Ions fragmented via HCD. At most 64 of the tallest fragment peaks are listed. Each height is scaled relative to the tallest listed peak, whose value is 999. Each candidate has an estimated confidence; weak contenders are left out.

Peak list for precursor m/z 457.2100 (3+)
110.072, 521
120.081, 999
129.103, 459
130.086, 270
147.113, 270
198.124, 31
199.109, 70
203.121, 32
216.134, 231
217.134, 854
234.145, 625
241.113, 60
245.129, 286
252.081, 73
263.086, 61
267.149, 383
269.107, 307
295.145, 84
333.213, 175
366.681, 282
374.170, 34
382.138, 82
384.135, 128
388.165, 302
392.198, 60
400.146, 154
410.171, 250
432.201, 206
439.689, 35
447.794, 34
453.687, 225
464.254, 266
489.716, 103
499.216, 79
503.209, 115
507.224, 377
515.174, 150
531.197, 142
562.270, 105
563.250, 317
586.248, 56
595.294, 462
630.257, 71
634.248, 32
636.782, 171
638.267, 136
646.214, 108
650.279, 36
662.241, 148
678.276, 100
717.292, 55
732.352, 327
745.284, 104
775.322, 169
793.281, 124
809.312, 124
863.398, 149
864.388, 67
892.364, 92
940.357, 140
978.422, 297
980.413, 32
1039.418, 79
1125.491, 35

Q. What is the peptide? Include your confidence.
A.
- PFFDMHMMVSK [0.99]

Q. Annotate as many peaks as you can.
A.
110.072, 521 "immonium H"
120.081, 999 "immonium F"
129.103, 459 "y1-18"
130.086, 270 "y1-17"
147.113, 270 "y1"
198.124, 31 "none"
199.109, 70 "none"
203.121, 32 "none"
216.134, 231 "y2-18"
217.134, 854 "a2"
234.145, 625 "y2"
241.113, 60 "int. MH-28"
245.129, 286 "b2"
252.081, 73 "none"
263.086, 61 "int. MM"
267.149, 383 "int. FF-28"
269.107, 307 "int. MH"
295.145, 84 "int. FF"
333.213, 175 "y3"
366.681, 282 "y6^2"
374.170, 34 "none"
382.138, 82 "none"
384.135, 128 "int. DMH"
388.165, 302 "b6^2"
392.198, 60 "b3"
400.146, 154 "int. MHM"
410.171, 250 "int. FFD"
432.201, 206 "y7^2"
439.689, 35 "none"
447.794, 34 "none"
453.687, 225 "b7^2"
464.254, 266 "y4"
489.716, 103 "y8^2"
499.216, 79 "int. HMMV"
503.209, 115 "none"
507.224, 377 "b4"
515.174, 150 "int. DMHM"
531.197, 142 "none"
562.270, 105 "none"
563.250, 317 "y9^2"
586.248, 56 "none"
595.294, 462 "y5"
630.257, 71 "none"
634.248, 32 "none"
636.782, 171 "y10^2"
638.267, 136 "b5"
646.214, 108 "none"
650.279, 36 "none"
662.241, 148 "none"
678.276, 100 "none"
717.292, 55 "none"
732.352, 327 "y6"
745.284, 104 "none"
775.322, 169 "b6"
793.281, 124 "none"
809.312, 124 "none"
863.398, 149 "y7"
864.388, 67 "none"
892.364, 92 "none"
940.357, 140 "none"
978.422, 297 "y8"
980.413, 32 "none"
1039.418, 79 "none"
1125.491, 35 "y9"

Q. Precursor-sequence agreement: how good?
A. From the calculated m/z, 457.2082, an error of +3.9 ppm follows.

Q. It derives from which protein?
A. Ribulose-phosphate 3-epimerase (RPE, Q96AT9), residues 65 to 75; the same sequence is also encoded elsewhere (other genes: 1).